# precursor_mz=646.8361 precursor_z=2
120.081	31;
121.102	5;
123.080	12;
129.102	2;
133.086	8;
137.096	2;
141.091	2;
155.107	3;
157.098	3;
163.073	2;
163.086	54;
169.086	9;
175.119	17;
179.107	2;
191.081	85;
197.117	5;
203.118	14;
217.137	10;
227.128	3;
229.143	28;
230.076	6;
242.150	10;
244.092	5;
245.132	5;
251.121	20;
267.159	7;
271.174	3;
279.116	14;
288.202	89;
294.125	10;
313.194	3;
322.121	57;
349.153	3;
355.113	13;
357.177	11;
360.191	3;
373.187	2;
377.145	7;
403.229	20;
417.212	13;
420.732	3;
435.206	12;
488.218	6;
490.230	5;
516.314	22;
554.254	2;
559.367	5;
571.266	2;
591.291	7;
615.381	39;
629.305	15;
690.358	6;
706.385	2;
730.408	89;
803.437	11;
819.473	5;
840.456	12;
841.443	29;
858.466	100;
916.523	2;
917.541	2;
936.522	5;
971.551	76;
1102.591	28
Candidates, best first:
#1 [Carbamyl]-FMLQDVLDLR (prob. 70%)
#2 [Carbamyl]-FMLQDVIDLR (prob. 25%)
The I/L forms fit the peaks equally well.
Neutral mass: 1291.658 Da
Identified fragments (top candidate): 858.466: y7, 730.408: y6, 288.202: y2, 191.081: b1, 971.551: y8, 322.121: b2, 163.086: a1, 615.381: y5, 120.081: imm F, 841.443: y7-NH3, 1102.591: y9, 516.314: y4, 403.229: y3, 175.119: y1, 840.456: y7-H2O, 435.206: b3, 357.177: LQD internal, 242.150: LQ internal, 217.137: ML-CO internal, 294.125: a2, 488.218: MLQD internal, 245.132: ML internal, 244.092: QD internal, 420.732: y7-H2O++, 271.174: y2-NH3, 373.187: MLQ internal

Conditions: Sample: Homo sapiens. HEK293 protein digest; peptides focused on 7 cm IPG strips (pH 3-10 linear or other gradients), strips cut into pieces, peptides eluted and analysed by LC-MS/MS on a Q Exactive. The sample: run type: fraction series; strain: HEK293; material: cells; fraction: 03. Digestion: trypsin. The spectra were recorded with HCD fragmentation.